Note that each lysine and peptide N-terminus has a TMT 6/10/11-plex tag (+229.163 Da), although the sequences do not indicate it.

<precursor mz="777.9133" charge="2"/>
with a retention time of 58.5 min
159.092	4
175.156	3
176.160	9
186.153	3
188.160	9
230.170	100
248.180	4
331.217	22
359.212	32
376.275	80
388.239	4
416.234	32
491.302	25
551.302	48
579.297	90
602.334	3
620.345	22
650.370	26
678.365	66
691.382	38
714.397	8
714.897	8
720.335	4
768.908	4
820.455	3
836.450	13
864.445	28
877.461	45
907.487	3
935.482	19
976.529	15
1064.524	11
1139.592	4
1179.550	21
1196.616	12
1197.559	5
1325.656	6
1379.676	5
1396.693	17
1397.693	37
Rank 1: EGYVWAEDK
P(correct): 0.99
Chemical formula: C66[13C]8H109N13[15N]2O21
Calculated monoisotopic mass: 1553.8132 Da
Explained intensity: 86%
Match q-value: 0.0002
Protein: RNA-splicing ligase RtcB homolog (RtcB, Q9VIW7)
Protein positions: 183-191
Measured neutral mass: 1553.812 Da
Residues whose order the peaks leave open: none
Ions assigned:
159.092	4 <imm. W>
175.156	3 <none>
176.160	9 <none>
186.153	3 <none>
188.160	9 <none>
230.170	100 <cleaved tag>
248.180	4 <none>
331.217	22 <a1>
359.212	32 <b1>
376.275	80 <y1>
388.239	4 <a2>
416.234	32 <b2>
491.302	25 <y2>
551.302	48 <a3>
579.297	90 <b3>
602.334	3 <y3-18>
620.345	22 <y3>
650.370	26 <a4>
678.365	66 <b4>
691.382	38 <y4>
714.397	8 <none>
714.897	8 <none>
720.335	4 <none>
768.908	4 <prec-18^2>
820.455	3 <none>
836.450	13 <a5>
864.445	28 <b5>
877.461	45 <y5>
907.487	3 <a6>
935.482	19 <b6>
976.529	15 <y6>
1064.524	11 <b7>
1139.592	4 <y7>
1179.550	21 <b8>
1196.616	12 <y8>
1197.559	5 <none>
1325.656	6 <none>
1379.676	5 <none>
1396.693	17 <none>
1397.693	37 <none>

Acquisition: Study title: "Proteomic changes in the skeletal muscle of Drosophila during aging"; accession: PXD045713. Species of origin: Drosophila melanogaster. enzyme=trypsin. Instrument: Orbitrap Fusion; fragmentation: HCD.